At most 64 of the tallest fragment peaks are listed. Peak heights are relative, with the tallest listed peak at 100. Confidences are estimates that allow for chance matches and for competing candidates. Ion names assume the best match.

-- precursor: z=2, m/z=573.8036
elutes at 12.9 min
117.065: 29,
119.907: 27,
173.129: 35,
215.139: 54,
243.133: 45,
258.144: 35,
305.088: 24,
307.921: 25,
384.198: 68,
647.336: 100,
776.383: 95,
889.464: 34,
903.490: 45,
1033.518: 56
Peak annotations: y6 = 647.336, y7 +E = 776.383, y8 +L = 889.464, y10 +GS = 1033.518, b3 +LGS = 258.144, internal LE-CO = 215.139, internal LE = 243.133
Top hit: LGSLEGSEINK [highly likely]
Source protein: Tyrosine--tRNA ligase (tyrS, A0A4P9C8D3)
Neutral mass: 1145.593 Da

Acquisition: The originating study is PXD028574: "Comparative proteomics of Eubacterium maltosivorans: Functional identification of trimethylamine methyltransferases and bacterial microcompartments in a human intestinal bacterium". Taxonomy: Eubacterium maltosivorans. Conditions of this sample: material: cells; medium: basal medium with 2.5 g/L peptone and 2.5 g/L yeast extract; time: late exponential phase. Digest: trypsin. Fragmentation by HCD; spectra measured on Orbitrap Exploris 480.